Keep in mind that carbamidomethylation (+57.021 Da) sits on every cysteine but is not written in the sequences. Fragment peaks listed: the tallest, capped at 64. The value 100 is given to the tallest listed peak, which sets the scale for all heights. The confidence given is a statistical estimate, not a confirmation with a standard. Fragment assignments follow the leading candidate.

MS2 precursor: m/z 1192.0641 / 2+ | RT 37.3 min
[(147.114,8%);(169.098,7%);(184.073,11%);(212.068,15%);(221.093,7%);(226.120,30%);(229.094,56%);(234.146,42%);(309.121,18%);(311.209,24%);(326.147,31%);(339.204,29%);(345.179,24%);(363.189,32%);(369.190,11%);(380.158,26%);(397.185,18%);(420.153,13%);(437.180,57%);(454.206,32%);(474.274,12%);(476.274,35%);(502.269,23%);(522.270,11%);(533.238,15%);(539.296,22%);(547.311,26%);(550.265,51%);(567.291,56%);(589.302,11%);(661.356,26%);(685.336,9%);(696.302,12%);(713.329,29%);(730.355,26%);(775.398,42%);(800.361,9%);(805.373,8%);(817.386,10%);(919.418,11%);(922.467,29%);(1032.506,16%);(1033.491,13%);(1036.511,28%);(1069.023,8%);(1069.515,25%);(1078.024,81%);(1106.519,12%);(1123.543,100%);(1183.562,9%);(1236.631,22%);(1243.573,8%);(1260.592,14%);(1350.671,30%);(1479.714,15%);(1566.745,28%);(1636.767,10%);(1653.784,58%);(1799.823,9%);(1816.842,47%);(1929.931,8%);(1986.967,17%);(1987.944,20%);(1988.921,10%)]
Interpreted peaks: 147.114 is y1+ +K | 234.146 is y2+ +S | 363.189 is y3+ +E | 476.274 is y4+ +L | 547.311 is y5+ +A | 661.356 is y6+ +N | 775.398 is y7+ +N | 922.467 is y8+ +F | 1036.511 is y9+ +N | 1123.543 is y10+ +S | 1236.631 is y11+ +I | 1350.671 is y12+ +N | 1479.714 is y13+ +E | 1566.745 is y14+ +S | 1653.784 is y15+ +S | 1816.842 is y16+ +Y | 1929.931 is y17+ +L | 1078.024 is y20++ +PAG | 229.094 is b2+ +NN | 326.147 is b3+ +P | 397.185 is b4+ +A | 454.206 is b5+ +G | 567.291 is b6+ +L | 730.355 is b7+ +Y | 817.386 is b8+ +S | 1260.592 is b12+ | 345.179 is y3-H2O+ | 1106.519 is y10-NH3+ | 1636.767 is y15-NH3+ | 1799.823 is y16-NH3+ | 1069.023 is y20-H2O++ | 1069.515 is y20-NH3++ | 212.068 is b2-NH3+ | 309.121 is b3-NH3+ | 380.158 is b4-NH3+ | 437.180 is b5-NH3+ | 550.265 is b6-NH3+ | 713.329 is b7-NH3+ | 800.361 is b8-NH3+ | 1243.573 is b12-NH3+ | 369.190 is a4+ | 539.296 is a6+ | 1183.562 is prec-NH3++ | 169.098 is int(PA) | 226.120 is int(PAG) | 339.204 is int(PAGL) | 502.269 is int(PAGLY) | 589.302 is int(PAGLYS)
Peptide candidates:
* NNPAGLYSSENISNFNNALESK - very strong, 99%
Mods: none | Molecular formula: C101H155N29O38 | Mass error: +2.0 ppm | Share of listed intensity explained: 86% | Bond coverage: 20 of 21 | Source protein: PDZ and LIM domain protein 1 (PDLIM1, O00151) | Position in protein: 145-166 | Order not shown by the fragments: none

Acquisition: The origin of the sample is Homo sapiens. The spectra were recorded with HCD fragmentation.